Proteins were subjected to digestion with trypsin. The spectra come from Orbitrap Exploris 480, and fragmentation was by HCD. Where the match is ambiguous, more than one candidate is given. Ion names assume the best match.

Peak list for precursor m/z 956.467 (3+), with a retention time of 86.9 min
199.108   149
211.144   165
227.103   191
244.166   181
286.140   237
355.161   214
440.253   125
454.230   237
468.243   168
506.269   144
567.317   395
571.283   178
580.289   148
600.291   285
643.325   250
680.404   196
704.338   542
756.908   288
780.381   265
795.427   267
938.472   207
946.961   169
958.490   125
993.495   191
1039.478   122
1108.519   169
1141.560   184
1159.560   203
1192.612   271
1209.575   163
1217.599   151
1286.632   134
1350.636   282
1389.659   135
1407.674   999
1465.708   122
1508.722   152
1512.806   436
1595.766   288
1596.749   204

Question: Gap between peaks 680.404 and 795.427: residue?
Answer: The gap is 115.023, which matches aspartate (D), residue mass 115.027.

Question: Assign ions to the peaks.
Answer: 506.269 (y(4)), 643.325 (y(5) +H), 780.381 (y(6) +H), 993.495 (y(8) +NV), 1108.519 (y(9) +D), 1209.575 (y(10) +T), 1407.674 (y(12) +PT), 704.338 (y(12)++), 1508.722 (y(13) +T), 1595.766 (y(14) +S), 211.144 (b(2) +LP), 468.243 (b(5) +EGA), 567.317 (b(6) +V), 680.404 (b(7) +I), 795.427 (b(8) +D), 958.490 (b(9) +Y), 1159.560 (b(11) +NS), 1389.659 (y(12)-H2O), 946.961 (y(17)-NH3++), 1141.560 (b(11)-H2O), 440.253 (a(5)), 199.108 (internal-TP), 227.103 (internal-PE), 286.140 (internal-STP), 355.161 (internal-PEGA), 454.230 (internal-PEGAV)

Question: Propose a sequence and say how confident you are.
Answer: LPEGAVIDYNSLSTPTTDNVHHMLDK - almost certain, 98%

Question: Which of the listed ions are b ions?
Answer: b2, b5, b6, b7, b8, b9 and b11.